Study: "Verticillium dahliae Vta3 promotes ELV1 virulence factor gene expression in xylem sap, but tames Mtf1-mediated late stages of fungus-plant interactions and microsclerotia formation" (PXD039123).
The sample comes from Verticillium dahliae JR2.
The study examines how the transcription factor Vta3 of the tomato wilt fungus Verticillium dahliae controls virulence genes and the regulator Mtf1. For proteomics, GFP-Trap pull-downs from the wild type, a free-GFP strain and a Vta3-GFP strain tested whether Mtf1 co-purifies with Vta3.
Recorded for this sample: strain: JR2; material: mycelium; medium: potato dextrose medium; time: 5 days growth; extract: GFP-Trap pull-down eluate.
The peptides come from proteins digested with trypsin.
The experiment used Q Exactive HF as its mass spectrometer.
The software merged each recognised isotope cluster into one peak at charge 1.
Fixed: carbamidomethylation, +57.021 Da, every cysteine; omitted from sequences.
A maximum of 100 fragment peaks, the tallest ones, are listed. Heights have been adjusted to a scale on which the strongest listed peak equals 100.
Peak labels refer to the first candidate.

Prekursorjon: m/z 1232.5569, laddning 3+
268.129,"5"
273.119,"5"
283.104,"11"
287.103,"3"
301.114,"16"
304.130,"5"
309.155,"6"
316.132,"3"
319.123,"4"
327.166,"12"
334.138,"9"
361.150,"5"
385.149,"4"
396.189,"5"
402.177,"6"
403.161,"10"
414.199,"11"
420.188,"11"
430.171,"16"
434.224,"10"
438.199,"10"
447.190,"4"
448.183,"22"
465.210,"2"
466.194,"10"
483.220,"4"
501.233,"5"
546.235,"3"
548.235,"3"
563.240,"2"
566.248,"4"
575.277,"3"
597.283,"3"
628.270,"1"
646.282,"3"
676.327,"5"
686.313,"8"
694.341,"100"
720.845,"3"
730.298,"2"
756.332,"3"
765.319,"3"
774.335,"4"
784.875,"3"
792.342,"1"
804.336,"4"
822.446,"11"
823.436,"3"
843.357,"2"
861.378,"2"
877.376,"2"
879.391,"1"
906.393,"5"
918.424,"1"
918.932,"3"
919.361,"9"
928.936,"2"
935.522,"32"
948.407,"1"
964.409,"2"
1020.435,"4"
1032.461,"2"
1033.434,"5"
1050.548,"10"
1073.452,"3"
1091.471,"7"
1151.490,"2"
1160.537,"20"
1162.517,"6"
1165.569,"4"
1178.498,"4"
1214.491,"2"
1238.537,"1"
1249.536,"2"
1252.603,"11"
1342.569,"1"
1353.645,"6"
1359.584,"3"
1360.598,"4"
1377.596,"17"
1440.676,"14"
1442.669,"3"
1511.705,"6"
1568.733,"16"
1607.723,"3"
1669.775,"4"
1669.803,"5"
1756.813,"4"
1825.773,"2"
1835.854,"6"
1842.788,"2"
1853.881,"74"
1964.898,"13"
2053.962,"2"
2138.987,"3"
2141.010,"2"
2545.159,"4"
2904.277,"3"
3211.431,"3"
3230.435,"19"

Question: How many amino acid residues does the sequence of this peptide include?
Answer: 37 residues long.

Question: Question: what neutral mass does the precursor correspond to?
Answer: 3694.649 Da, the result of (m/z minus 1.00728) times 3.

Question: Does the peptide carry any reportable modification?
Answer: No.

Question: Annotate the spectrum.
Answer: y6 (694.34) | y18 (1853.88) | y8 (935.52) | b5-H2O (448.18) | y32 (3230.44) | b4-H2O (301.11) | y15 (1568.73) | y13 (1440.68) | y19-NH3 (1964.90) | internal-PTQ (327.17) | y11 (1252.60) | y7 (822.45) | internal-PTQS (414.20) | b5 (466.19) | y4 (434.22) | a5 (438.20) | y9 (1050.55) | y14 (1511.71) | internal-PTQ-H2O (309.16) | y18-H2O (1835.85) | y12 (1353.65) | y16 (1669.80) | internal-SGQ (273.12) | y6-H2O (676.33) | y10 (1165.57) | b4 (319.12) | b8-H2O (774.34) | y25 (2545.16) | y17 (1756.81) | internal-PYGET (548.24) | y5 (597.28) | y15²⁺ (784.88) | y13²⁺ (720.85) | y29 (2904.28) | y18-NH3²⁺ (918.93) | b7-H2O (646.28) | b12 (1151.49) | b9-H2O (861.38) | b19-NH3 (1825.77) | b19 (1842.79) | b6 (563.24) | b9 (879.39) | b8 (792.34) | b10-H2O (948.41) | y18-H2O²⁺ (918.42)

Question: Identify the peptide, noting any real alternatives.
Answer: SGSSFPTQSSGQGYNASAQPSTGASTSDDLKPYGETK
Est. probability: 99%